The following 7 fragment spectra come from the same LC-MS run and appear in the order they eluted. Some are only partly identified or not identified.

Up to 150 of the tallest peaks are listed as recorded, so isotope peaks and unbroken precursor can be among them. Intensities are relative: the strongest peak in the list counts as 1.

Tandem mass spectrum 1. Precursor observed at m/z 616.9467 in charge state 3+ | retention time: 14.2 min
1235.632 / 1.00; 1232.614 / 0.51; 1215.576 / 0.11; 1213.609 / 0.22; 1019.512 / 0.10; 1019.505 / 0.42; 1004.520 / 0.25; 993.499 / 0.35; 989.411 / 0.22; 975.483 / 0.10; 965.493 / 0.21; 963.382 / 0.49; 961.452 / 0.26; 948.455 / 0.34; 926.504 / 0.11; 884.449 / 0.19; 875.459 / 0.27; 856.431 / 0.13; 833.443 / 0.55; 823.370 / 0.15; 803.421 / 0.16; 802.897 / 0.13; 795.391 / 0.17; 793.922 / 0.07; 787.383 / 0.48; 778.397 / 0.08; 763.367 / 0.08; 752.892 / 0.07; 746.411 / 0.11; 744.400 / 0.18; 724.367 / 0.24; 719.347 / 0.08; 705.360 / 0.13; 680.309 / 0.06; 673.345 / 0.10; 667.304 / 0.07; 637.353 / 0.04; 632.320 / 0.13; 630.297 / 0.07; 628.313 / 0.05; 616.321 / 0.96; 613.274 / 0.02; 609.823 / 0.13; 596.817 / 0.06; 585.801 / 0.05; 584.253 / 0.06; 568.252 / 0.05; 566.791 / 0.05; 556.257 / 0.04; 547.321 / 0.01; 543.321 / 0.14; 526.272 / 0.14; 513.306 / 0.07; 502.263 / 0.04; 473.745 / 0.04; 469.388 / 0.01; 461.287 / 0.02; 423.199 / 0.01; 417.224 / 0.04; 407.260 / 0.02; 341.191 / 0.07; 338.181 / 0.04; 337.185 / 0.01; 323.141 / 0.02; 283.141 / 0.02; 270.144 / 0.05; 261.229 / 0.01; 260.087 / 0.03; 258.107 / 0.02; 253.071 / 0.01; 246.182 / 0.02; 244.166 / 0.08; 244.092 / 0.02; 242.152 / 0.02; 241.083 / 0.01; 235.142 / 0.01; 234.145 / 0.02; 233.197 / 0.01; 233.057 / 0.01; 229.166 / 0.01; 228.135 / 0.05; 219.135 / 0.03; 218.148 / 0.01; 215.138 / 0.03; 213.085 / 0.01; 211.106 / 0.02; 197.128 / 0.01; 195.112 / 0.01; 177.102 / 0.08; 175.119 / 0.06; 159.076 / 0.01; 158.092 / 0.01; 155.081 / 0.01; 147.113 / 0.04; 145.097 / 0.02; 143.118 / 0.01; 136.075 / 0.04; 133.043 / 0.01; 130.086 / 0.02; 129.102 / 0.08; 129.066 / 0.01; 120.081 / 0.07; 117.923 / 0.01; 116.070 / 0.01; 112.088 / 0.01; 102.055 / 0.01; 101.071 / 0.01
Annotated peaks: {"102.055": "imm. E", "112.088": "imm. R-NH3", "120.081": "imm. F", "129.102": "y(1)-H2O", "130.086": "y(1)-NH3", "147.113": "y(1)", "177.102": "a(2)", "341.191": "y(3)", "526.272": "y(6)", "673.345": "y(7)", "787.383": "y(9)", "963.382": "b(8)"}
Peptide matches: {"GFDDERNEVGGFGGAHGK": "80%"}

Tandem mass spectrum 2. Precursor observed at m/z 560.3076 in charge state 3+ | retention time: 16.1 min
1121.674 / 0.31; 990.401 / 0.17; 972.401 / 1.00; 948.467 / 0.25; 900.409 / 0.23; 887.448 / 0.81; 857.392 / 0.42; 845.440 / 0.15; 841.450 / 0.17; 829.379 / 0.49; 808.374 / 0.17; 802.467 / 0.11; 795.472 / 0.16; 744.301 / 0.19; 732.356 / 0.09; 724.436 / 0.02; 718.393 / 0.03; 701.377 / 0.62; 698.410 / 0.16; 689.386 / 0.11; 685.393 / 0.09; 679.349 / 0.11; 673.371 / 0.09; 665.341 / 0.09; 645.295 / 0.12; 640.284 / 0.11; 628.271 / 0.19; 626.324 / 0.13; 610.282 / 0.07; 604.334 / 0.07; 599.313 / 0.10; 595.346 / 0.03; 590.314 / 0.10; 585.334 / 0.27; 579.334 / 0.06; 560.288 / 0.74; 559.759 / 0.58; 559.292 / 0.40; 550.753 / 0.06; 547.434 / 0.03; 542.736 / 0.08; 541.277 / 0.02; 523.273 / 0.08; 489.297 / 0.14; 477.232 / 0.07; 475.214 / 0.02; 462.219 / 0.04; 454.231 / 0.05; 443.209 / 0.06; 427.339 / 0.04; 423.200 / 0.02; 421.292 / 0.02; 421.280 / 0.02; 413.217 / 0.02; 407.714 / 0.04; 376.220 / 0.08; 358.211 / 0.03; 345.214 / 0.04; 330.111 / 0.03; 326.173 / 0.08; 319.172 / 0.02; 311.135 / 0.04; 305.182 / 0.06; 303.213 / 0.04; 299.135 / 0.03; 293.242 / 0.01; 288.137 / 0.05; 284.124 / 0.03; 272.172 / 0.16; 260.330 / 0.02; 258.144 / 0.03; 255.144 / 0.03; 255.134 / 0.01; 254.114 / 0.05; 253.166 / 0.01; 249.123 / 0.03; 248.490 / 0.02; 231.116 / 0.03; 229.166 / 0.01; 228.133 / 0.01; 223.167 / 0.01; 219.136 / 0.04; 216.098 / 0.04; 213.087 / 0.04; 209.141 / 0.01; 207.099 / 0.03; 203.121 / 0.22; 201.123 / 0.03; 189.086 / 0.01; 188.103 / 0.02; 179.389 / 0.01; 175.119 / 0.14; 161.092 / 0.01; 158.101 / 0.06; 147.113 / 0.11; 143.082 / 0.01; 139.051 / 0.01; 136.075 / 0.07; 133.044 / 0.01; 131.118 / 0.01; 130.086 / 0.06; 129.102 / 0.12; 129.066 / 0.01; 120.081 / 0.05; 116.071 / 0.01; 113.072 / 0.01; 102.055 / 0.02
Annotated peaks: {"175.119": "y(1)", "254.114": "b(3)-NH3", "255.144": "y(2)-NH3", "272.172": "y(2)", "541.277": "b(11)²⁺", "626.324": "b(13)²⁺", "665.341": "b(7)-NH3"}
Peptide matches: {"QAAPRSANTSPLGRPR": "30%"}

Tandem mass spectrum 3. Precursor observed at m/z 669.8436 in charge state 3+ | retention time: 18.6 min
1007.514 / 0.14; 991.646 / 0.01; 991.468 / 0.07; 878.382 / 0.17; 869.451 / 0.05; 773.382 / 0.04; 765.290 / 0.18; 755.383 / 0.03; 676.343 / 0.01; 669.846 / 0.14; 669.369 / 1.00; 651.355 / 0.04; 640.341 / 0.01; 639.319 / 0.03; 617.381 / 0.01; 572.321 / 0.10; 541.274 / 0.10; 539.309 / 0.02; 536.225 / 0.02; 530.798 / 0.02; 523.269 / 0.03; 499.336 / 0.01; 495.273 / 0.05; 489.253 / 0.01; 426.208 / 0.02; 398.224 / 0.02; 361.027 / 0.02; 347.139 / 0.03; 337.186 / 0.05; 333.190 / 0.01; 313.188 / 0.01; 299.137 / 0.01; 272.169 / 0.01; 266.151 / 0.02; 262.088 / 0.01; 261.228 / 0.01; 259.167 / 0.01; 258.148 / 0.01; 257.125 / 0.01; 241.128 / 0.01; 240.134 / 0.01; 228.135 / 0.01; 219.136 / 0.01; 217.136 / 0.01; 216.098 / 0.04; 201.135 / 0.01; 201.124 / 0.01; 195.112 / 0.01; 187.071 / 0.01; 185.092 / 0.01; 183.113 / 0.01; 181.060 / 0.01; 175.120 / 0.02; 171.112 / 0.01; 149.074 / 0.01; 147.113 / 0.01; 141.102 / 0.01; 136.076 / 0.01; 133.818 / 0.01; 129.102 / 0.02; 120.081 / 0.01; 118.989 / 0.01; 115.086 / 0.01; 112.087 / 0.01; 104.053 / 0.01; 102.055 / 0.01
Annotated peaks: -
Peptide matches: no confident match

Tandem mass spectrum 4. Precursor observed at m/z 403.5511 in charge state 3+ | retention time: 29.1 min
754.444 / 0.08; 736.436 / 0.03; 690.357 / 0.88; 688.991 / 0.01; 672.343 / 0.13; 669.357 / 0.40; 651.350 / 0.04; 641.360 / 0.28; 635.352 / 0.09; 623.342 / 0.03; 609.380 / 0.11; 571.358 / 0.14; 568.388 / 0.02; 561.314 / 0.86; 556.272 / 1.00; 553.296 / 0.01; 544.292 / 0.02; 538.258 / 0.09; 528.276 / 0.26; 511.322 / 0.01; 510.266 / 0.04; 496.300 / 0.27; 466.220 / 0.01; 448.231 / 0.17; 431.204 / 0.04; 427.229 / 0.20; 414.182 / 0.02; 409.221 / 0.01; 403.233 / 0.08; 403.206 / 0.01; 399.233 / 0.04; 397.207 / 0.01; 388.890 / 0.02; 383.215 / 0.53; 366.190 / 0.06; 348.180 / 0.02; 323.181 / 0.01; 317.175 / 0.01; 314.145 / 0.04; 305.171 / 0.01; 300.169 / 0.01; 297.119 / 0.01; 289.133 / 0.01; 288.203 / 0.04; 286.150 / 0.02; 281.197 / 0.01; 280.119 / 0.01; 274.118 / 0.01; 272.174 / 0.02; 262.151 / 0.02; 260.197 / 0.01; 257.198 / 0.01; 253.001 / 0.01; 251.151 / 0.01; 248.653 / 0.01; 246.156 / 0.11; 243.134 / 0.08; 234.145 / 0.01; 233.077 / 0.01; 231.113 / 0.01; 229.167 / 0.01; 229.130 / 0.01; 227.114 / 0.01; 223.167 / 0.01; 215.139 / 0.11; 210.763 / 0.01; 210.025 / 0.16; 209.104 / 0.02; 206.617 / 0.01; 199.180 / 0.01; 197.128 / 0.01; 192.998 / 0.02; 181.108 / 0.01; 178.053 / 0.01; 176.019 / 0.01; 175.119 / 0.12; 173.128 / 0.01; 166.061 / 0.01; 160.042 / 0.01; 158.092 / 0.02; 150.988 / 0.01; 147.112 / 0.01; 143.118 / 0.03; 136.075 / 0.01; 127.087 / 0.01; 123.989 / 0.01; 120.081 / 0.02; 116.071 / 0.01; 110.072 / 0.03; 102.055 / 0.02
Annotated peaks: {"102.055": "imm. E", "120.081": "imm. F", "158.092": "y(1)-NH3", "175.119": "y(1)", "197.128": "b(2)-H2O", "215.139": "b(2)", "251.151": "y(4)-H2O²⁺", "262.151": "y(2)"}
Peptide matches: {"TLFGAAERTSR": "45%"}

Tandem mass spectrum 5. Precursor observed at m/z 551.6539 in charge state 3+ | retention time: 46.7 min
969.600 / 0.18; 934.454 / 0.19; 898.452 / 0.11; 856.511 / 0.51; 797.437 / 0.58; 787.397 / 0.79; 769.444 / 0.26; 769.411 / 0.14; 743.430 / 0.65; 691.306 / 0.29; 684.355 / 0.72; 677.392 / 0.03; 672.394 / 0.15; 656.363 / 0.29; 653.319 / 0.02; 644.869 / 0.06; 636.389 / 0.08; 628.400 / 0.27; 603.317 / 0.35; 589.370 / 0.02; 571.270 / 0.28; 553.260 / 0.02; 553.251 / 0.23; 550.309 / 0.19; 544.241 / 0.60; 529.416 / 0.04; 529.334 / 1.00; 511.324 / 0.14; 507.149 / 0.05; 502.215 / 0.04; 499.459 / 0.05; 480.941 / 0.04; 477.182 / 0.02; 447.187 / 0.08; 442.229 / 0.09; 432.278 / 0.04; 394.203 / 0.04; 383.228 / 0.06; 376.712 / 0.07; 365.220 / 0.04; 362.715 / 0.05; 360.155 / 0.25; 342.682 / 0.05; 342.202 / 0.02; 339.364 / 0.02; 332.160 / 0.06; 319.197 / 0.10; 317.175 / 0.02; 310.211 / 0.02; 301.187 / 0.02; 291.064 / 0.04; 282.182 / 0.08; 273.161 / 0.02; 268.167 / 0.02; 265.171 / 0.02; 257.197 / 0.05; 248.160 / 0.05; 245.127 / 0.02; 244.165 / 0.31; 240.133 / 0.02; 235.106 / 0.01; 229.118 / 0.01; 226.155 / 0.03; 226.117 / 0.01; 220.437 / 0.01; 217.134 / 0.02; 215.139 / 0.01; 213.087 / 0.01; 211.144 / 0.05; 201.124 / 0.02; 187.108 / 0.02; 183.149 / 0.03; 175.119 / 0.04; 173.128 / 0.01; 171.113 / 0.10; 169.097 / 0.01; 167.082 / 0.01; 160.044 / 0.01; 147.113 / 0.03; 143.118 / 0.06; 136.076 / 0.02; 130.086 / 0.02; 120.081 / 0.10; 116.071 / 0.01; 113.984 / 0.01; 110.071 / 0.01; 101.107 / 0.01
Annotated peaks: {"101.107": "imm. K", "116.071": "y(2)-NH3²⁺", "130.086": "y(1)-NH3", "147.113": "y(1)", "171.113": "a(2)", "183.149": "PL-CO internal", "201.124": "ID-CO internal", "211.144": "PL internal", "229.118": "ID internal", "248.160": "y(2)", "265.171": "y(5)²⁺", "282.182": "PLA internal", "301.187": "y(3)-H2O", "310.211": "VPL internal", "319.197": "y(3)", "342.202": "IID internal", "342.682": "b(6)²⁺", "383.228": "PLAT internal", "432.278": "y(4)", "442.229": "b(4)", "511.324": "y(5)-H2O", "529.334": "y(5)", "553.260": "b(5)-H2O", "571.270": "b(5)", "628.400": "y(6)", "656.363": "a(6)", "684.355": "b(6)", "743.430": "y(7)", "769.444": "y(14)-H2O²⁺", "797.437": "b(7)", "856.511": "y(8)", "969.600": "y(9)"}
Peptide matches: {"PTDKEIIIDVPLATK": "90%"}
Chemical formula: C75H129N17O24

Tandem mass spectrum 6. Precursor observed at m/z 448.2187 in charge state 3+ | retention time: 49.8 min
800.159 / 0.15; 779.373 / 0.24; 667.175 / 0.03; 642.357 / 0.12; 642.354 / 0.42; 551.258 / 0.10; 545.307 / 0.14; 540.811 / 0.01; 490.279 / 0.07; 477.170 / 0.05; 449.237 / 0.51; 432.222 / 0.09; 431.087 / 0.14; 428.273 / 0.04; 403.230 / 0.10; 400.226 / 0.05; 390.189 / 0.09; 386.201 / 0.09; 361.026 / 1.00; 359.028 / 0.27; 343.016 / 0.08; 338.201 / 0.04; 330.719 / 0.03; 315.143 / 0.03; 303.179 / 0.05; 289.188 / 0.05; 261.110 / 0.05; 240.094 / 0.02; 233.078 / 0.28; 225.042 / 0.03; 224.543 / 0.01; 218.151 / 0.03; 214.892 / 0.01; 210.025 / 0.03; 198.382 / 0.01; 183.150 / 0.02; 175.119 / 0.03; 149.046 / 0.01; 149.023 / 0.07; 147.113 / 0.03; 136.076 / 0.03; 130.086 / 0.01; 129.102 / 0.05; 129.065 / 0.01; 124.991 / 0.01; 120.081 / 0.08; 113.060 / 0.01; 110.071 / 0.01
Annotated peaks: -
Peptide matches: unidentified

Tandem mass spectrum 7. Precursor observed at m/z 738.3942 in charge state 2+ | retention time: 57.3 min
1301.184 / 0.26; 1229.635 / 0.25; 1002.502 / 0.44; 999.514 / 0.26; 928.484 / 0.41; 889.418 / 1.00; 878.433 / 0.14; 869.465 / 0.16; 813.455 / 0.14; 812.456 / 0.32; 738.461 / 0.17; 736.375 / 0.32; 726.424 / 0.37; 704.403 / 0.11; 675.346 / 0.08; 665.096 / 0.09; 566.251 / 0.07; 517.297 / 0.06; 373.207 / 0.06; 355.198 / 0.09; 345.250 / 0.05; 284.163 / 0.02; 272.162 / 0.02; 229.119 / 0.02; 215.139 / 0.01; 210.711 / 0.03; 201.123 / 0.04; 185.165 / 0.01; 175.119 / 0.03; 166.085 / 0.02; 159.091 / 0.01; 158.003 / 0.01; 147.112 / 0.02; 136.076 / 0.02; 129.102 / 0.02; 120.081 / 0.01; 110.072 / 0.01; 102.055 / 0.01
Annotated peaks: -
Peptide matches: unknown

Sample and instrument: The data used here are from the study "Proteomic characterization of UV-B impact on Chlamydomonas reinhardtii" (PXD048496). Sample origin: Chlamydomonas reinhardtii. Sample details: material: cells, membrane-enriched pellet; treatment: UV-B; time: 16 h; medium: High Salt Medium. The protease here was trypsin. Which instrument? Q Exactive HF.